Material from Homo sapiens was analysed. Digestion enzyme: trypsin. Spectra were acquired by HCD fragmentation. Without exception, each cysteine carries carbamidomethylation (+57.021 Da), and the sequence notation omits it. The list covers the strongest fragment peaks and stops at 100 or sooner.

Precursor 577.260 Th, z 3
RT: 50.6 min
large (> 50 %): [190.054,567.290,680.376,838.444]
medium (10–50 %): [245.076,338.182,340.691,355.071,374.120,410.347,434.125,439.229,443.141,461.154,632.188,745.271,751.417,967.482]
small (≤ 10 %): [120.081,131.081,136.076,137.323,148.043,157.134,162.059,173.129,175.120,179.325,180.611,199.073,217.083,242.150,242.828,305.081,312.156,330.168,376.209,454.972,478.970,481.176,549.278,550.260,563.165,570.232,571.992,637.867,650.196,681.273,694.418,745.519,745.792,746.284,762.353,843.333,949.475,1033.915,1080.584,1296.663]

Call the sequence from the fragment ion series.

Precursor m/z 577.260, charge 3+, neutral mass 1728.758 Da.

The y ladder begins at 19.018 (water plus a proton) and is read from the C-terminus:
y1 175.120: +156.102 = R
y2 338.182: +163.062 = Y
y3 439.229: +101.047 = T
y4 567.290: +128.061 = Q
y5 680.376: +113.086 = L/I
y6 751.417: +71.041 = A
y7 838.444: +87.027 = S
y8 967.482: +129.038 = E
y9 1080.584: +113.102 = L/I
y11 1296.663: +216.079 = maybe D + T, or E + S; order not shown
Delta (MH+ - last y): 433.10 = a gap, left open

Beginning at a proton (1.007), read the b ions from the N-terminus:
b1 190.054: +189.047 = M(+15.99) with the terminal +42.01
b2 305.081: +115.027 = D
b3 434.125: +129.044 = E
b4 563.165: +129.040 = E
b5 650.196: +87.031 = S

The spectrum is assigned to [+42.0106]-M[+15.9949]DEESLESALQTYR, calculated mass 1728.751 Da. The mass differences alone cannot distinguish L from I.

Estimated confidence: 99%
Fragment annotation: 175.12 = y1; 338.18 = y2; 439.23 = y3; 567.29 = y4; 680.38 = y5; 340.69 = y5^2; 751.42 = y6; 376.21 = y6^2; 838.44 = y7; 967.48 = y8; 1080.58 = y9; 1296.66 = y11; 190.05 = b1; 305.08 = b2; 434.13 = b3; 563.17 = b4; 650.20 = b5; 549.28 = y4-H2O; 550.26 = y4-NH3; 949.48 = y8-H2O; 762.35 = y13-NH3^2; 632.19 = b5-H2O; 745.27 = b6-H2O; 162.06 = a1; 199.07 = ES-H2O internal; 217.08 = ES internal; 242.15 = LQ internal; 245.08 = DE internal; 312.16 = ESL-H2O internal; 330.17 = ESL internal; 374.12 = DEE internal; 461.15 = DEES internal; 136.08 = immonium Y